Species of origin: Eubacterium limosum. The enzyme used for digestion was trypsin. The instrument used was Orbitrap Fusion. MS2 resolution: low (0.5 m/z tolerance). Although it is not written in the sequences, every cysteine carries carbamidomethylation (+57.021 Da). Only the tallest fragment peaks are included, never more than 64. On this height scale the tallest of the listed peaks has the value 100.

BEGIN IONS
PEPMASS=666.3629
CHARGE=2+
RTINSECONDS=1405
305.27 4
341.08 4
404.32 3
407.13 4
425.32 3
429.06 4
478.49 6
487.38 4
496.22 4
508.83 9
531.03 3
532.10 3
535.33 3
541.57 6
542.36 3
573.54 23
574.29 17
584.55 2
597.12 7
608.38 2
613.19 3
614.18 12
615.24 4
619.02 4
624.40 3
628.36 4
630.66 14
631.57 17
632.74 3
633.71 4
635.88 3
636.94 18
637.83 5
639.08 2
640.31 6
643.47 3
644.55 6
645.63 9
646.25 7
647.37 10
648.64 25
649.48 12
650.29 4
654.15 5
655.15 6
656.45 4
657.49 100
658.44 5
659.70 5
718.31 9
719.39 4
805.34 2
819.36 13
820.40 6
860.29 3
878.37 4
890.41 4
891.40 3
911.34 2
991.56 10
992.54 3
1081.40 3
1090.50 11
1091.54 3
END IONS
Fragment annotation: 305.27 = y3, 341.08 = b3, 404.32 = y4, 425.32 = b4-NH3, 597.12 = b6-NH3, 614.18 = b6, 615.24 = b6 iso1, 647.37 = y7, 657.49 = precursor-H2O++, 718.31 = y8, 719.39 = y8 iso1, 819.36 = y9, 820.40 = y9 iso1, 890.41 = y10, 911.34 = b10-NH3, 991.56 = y11, 992.54 = y11 iso1, 1081.40 = b12-NH3, 1090.50 = y12, 1091.54 = y12 iso1
Leading candidate: QIVTATADGAVASK
Est. probability: 99%
Competing matches: none found
Modifications: none | Elemental formula: C56H98N16O21 | Calculated monoisotopic mass: 1330.7092 Da | Mass error: +1.5 ppm